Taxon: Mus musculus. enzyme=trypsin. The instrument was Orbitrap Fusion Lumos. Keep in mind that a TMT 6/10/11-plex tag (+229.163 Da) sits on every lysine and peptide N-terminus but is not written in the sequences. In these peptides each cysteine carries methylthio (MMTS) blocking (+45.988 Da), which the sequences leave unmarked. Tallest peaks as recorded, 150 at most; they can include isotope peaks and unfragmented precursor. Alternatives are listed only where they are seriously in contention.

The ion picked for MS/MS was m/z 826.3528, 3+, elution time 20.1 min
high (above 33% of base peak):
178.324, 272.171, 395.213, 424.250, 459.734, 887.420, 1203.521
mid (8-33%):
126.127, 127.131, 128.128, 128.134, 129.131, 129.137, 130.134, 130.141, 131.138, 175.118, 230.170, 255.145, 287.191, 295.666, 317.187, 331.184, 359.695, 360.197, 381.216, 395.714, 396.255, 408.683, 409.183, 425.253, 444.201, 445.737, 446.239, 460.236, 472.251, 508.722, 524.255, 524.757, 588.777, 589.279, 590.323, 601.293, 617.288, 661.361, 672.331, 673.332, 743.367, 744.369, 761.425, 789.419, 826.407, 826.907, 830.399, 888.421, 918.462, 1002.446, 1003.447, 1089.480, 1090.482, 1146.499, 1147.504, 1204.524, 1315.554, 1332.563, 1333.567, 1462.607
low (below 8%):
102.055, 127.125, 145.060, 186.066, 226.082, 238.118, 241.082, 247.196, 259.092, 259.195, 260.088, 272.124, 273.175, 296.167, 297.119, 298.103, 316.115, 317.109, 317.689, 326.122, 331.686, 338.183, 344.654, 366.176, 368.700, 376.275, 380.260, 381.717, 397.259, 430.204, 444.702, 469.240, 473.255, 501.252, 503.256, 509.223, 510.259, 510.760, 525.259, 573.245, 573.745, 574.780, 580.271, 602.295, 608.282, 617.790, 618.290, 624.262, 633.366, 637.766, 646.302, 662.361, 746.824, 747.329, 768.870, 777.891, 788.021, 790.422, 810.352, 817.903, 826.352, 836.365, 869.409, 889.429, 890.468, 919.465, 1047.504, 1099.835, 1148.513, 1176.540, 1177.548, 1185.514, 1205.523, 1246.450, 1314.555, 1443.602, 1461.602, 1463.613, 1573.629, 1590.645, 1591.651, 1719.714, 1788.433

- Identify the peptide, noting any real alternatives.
  GHPS(+79.97)AGAEEEGGSDGSAAEAEPR
Match probability: 99%

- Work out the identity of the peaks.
  175.118 = y1 | 272.171 = y2 | 472.251 = y4 | 601.293 = y5 | 672.331 = y6 | 743.367 = y7 | 830.399 = y8 | 887.420 = y9 | 1002.446 = y10 | 1089.480 = y11 | 1146.499 = y12 | 1203.521 = y13 | 1332.563 = y14 | 1461.602 = y15 | 287.191 = b1 | 424.250 = b2 | 344.654 = b4^2 | 408.683 = b6^2 | 444.201 = b7^2 | 508.722 = b8^2 | 573.245 = b9^2 | 637.766 = b10^2 | 255.145 = y2-NH3 | 869.409 = y9-H2O | 1185.514 = y13-H2O | 1314.555 = y14-H2O | 1443.602 = y15-H2O | 1573.629 = y16-NH3 | 590.323 = b4-H3PO4 | 295.666 = b4-H3PO4^2 | 661.361 = b5-H3PO4 | 331.184 = b5-H3PO4^2 | 359.695 = b6-H3PO4^2 | 789.419 = b7-H3PO4 | 395.213 = b7-H3PO4^2 | 918.462 = b8-H3PO4 | 459.734 = b8-H3PO4^2 | 1047.504 = b9-H3PO4 | 524.255 = b9-H3PO4^2 | 1176.540 = b10-H3PO4 | 588.777 = b10-H3PO4^2 | 617.288 = b11-H3PO4^2 | 746.824 = b14-H3PO4^2 | 259.195 = a1 | 396.255 = a2 | 826.352 = parent^3 | 145.060 = GS internal | 241.082 = EE-H2O internal | 259.092 = EE internal | 260.088 = GSD internal | 272.124 = AAE internal | 298.103 = EEG-H2O internal | 316.115 = EEG internal | 317.109 = GGSD internal | 102.055 = immonium E | 230.170 = intact tag | 126.127 = reporter ion | 127.125 = reporter ion | 127.131 = reporter ion | 128.128 = reporter ion | 128.134 = reporter ion | 129.131 = reporter ion | 129.137 = reporter ion | 130.134 = reporter ion | 130.141 = reporter ion | 131.138 = reporter ion | 273.175 = y2+i | 296.167 = b4-H3PO4^2+i | 331.686 = b5-H3PO4^2+i | 360.197 = b6-H3PO4^2+i | 395.714 = b7-H3PO4^2+i | 397.259 = a2+i | 409.183 = b6^2+i | 425.253 = b2+i | 444.702 = b7^2+i | 460.236 = b8-H3PO4^2+i | 473.255 = y4+i | 509.223 = b8^2+i | 524.757 = b9-H3PO4^2+i | 525.259 = b9-H3PO4^2+2i | 573.745 = b9^2+i | 589.279 = b10-H3PO4^2+i | 602.295 = y5+i | 617.790 = b11-H3PO4^2+i | 618.290 = b11-H3PO4^2+2i | 662.361 = b5-H3PO4+i | 673.332 = y6+i | 744.369 = y7+i | 747.329 = b14-H3PO4^2+i | 790.422 = b7-H3PO4+i | 888.421 = y9+i | 889.429 = y9+2i | 919.465 = b8-H3PO4+i | 1003.447 = y10+i | 1090.482 = y11+i | 1147.504 = y12+i | 1148.513 = y12+2i | 1177.548 = b10-H3PO4+i | 1204.524 = y13+i | 1205.523 = y13+2i | 1333.567 = y14+i

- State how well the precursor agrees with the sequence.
  Referenced to the computed m/z of 826.3520, the error is +0.9 ppm.

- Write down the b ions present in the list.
  b1, b2, b4, b6, b7, b8, b9 and b10.

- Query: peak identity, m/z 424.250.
  Ion b2 is the peak at m/z 424.250: the first 2 residues (GH), charge 1+.

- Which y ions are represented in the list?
  y1, y2, y4, y5, y6, y7, y8, y9, y10, y11, y12, y13, y14 and y15.